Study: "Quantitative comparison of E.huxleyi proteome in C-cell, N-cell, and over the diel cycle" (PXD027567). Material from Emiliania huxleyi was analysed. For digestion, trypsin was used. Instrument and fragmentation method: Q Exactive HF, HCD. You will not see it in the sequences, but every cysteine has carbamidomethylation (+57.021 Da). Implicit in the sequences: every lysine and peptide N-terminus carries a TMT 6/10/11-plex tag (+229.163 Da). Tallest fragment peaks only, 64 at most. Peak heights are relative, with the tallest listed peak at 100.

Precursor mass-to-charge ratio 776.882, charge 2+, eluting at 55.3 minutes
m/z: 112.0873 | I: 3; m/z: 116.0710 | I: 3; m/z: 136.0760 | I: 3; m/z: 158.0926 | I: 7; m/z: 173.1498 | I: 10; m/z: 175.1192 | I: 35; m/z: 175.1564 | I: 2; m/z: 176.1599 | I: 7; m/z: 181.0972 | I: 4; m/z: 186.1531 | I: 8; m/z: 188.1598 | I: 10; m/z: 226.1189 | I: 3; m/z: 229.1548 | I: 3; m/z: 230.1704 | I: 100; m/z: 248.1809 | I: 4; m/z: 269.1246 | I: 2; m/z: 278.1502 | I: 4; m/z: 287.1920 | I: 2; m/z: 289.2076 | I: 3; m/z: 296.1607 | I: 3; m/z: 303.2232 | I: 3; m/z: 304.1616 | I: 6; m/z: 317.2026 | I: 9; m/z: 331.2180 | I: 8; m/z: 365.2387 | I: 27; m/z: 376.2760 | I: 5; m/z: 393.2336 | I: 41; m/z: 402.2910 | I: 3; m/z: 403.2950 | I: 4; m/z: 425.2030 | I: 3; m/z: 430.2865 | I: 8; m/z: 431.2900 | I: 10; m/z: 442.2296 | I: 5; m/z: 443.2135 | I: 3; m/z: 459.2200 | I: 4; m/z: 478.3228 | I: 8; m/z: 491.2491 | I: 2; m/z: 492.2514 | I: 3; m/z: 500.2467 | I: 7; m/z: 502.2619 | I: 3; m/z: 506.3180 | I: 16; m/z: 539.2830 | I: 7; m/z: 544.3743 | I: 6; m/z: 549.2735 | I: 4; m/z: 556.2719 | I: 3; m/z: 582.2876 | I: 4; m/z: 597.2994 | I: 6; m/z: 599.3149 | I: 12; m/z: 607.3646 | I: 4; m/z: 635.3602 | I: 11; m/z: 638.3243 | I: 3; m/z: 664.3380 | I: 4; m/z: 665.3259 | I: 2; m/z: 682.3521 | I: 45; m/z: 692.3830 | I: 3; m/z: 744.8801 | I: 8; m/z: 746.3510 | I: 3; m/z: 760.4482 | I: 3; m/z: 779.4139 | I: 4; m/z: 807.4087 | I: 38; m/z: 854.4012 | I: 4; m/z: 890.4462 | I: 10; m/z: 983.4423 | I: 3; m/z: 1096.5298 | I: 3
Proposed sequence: YIEGDM[Oxidation]PPTER
Conf.: 0.99
Chemical formula: C64[13C]4H106N15[15N]O23S | Explained intensity: 70% | Bond coverage: 9 of 10 | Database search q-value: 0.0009 | Protein: Bifunctional phosphoribosylaminoimidazolecarboxamide formyltransferase (EMIHUDRAFT_424199, R1ELN4) | Organism: Emiliania huxleyi | Measured neutral mass: 1551.749 Da
Ion assignments:
112.0873 imm R-NH3
136.0760 imm Y
158.0926 y1-NH3
175.1192 y1
230.1704 intact tag
278.1502 internal PPT-H2O
296.1607 internal PPT
304.1616 y2
365.2387 a1
393.2336 b1
425.2030 internal PPTE
478.3228 a2
502.2619 y4
506.3180 b2
582.2876 y5-NH3
599.3149 y5
607.3646 a3
635.3602 b3
682.3521 y6-CH4SO
692.3830 b4
744.8801 prec-CH4SO++
746.3510 y6
779.4139 a5
807.4087 b5
854.4012 y8-CH4SO
890.4462 b6-CH4SO
983.4423 y9-CH4SO
1096.5298 y10-CH4SO